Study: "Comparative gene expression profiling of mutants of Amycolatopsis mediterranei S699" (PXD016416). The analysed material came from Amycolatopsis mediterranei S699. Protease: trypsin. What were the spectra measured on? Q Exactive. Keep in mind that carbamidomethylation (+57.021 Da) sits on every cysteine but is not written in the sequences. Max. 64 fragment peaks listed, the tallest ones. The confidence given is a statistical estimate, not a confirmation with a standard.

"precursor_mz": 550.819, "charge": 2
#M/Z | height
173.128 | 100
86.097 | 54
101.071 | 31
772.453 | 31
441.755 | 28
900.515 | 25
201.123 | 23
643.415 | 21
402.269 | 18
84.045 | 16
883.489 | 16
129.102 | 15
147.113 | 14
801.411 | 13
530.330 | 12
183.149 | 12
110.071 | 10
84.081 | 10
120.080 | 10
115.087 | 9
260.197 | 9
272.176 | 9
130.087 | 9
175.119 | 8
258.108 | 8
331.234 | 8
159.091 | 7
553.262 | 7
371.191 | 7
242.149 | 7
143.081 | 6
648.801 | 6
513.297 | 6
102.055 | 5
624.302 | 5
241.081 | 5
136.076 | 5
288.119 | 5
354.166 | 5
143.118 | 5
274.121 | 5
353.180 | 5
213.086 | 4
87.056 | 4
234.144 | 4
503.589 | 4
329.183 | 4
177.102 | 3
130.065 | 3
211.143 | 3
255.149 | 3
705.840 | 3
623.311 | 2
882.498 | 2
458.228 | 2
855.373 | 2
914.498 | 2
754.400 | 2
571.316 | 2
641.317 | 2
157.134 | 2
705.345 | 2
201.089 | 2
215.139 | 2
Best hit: SLQELQAALK
Reliability: 99%
Runners-up: -
Mods: none
Elemental formula: C48H85N13O16
From protein: Carbamoyl phosphate synthase large chain (carB, A0A9R0NVB2)
Residues: 1092-1101
Taxon: Amycolatopsis mediterranei
Neutral mass: 1099.623 Da
Explained peaks: 84.045 -> imm E-H2O; 84.081 -> imm K-NH3; 86.097 -> imm L/I; 101.071 -> imm Q; 102.055 -> imm E; 115.087 -> internal-AA-CO; 129.102 -> y1-H2O; 130.087 -> y1-NH3; 143.081 -> internal-AA; 147.113 -> y1; 173.128 -> a2; 201.123 -> b2; 242.149 -> internal-LQ; 258.108 -> internal-QE; 260.197 -> y2; 329.183 -> b3; 331.234 -> y3; 353.180 -> internal-LQE-H2O; 371.191 -> internal-LQE; 402.269 -> y4; 441.755 -> y8-H2O++; 458.228 -> b4; 530.330 -> y5; 571.316 -> b5; 643.415 -> y6; 772.453 -> y7; 882.498 -> y8-H2O; 883.489 -> y8-NH3; 900.515 -> y8